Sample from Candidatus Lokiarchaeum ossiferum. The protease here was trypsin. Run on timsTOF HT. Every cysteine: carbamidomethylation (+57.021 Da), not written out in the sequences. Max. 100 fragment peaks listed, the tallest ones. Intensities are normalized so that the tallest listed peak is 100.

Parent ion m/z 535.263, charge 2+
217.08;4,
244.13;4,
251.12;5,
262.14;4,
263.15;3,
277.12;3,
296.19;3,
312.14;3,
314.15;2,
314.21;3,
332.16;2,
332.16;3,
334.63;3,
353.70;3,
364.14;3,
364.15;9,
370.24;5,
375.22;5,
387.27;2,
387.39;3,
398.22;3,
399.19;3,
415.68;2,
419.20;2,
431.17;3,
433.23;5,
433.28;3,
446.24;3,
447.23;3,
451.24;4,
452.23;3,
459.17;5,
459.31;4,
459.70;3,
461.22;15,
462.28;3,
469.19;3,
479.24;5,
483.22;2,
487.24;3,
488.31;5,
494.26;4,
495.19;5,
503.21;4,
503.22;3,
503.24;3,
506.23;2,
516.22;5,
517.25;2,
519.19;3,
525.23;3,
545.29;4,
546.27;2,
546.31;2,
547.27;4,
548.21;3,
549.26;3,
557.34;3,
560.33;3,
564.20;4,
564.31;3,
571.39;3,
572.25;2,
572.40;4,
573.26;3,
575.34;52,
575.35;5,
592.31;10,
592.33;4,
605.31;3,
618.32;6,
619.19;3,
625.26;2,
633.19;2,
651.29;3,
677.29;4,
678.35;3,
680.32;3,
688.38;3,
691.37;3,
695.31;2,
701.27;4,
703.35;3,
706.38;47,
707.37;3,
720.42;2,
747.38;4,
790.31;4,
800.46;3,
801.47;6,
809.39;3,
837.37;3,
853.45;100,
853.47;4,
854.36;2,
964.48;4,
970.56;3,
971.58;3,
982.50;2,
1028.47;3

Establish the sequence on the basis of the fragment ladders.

Neutral precursor mass: 1068.511 Da, from m/z 535.263 at charge 2+.

Start at 19.018 (water plus a proton) and follow the y series from the C-terminus:
y2 262.14: +243.12 = possibly D + K, or R + S
y3 375.22: +113.08 = L/I
y4 488.31: +113.09 = L/I
y5 575.34: +87.03 = S
y6 706.38: +131.04 = M
y7 853.45: +147.07 = F
y8 982.50: +129.05 = E
Between the last y ion and the whole peptide (MH+): 87.02 = S

b series, N-terminal residue first, counted from a proton (1.007):
b2 217.08: +216.07 = possibly D + T, or E + S
b3 364.15: +147.07 = F
b4 495.19: +131.04 = M
b6 695.31: +200.12 = possibly L/I + S, or T + V
Mass difference, last b ion to MH+ minus H2O: 356.20 = a stretch that the mass alone does not identify

Sequence with mass gaps: SEFMSLL[gap 243.12]. I and L are not distinguished.

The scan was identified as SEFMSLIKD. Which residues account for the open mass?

- KD: calculated 243.122, observed 243.12
Whole peptide: calculated 1068.516 Da, measured 1068.511.

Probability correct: 99%
Annotated peaks: {"262.14": "y2", "375.22": "y3", "488.31": "y4", "575.34": "y5", "706.38": "y6", "853.45": "y7", "982.50": "y8", "217.08": "b2", "364.15": "b3", "495.19": "b4", "695.31": "b6", "244.13": "y2-H2O", "688.38": "y6-H2O", "964.48": "y8-H2O", "564.20": "b5-H2O", "677.29": "b6-H2O", "332.16": "internal MSL", "479.24": "internal FMSL"}